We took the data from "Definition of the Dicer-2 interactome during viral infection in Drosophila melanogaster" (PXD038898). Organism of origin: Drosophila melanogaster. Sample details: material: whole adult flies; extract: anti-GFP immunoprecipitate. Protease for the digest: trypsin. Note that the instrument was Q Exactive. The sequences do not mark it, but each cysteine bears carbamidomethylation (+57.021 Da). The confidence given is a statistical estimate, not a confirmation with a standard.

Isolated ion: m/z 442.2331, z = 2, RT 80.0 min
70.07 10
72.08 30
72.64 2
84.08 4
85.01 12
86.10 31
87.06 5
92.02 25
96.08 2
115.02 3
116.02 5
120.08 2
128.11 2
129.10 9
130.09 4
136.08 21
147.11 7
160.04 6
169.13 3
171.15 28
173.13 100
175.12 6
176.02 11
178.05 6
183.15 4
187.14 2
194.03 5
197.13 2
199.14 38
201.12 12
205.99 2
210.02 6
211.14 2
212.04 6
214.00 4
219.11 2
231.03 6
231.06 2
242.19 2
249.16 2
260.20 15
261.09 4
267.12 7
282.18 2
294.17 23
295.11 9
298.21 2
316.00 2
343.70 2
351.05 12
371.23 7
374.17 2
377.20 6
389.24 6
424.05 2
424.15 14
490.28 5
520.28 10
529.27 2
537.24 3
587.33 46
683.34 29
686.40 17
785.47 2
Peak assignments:
- y1, 147.11
- y2, 260.20
- y3, 389.24
- y4, 520.28
- y5, 683.34
- b2, 201.12
- y1-18, 129.10
- y1-17, 130.09
- y2-18, 242.19
- y3-18, 371.23
- a2, 173.13
- internal MEL, 374.17
- internal YME, 424.15
- internal LYME, 537.24
- K-17 immonium, 84.08
- L/I immonium, 86.10
- Y immonium, 136.08
Peptide: SLYMELK 99%
Monoisotopic mass: 882.4521 Da
Error: -0.5 ppm
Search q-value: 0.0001
Source protein: LD29322p (Dmel\CG8507, Q9VH64)
Organism: Drosophila melanogaster
Observed mass: 882.452 Da
Stretches of unproven order: S1-L2
Likely interfering peptide: VVVPIAMR/2 at m/z 442.77, with y1 175.12, b2 199.14, b3 298.21, y3 377.20, y4 490.28, y5 587.33, y6 686.40, y7 785.47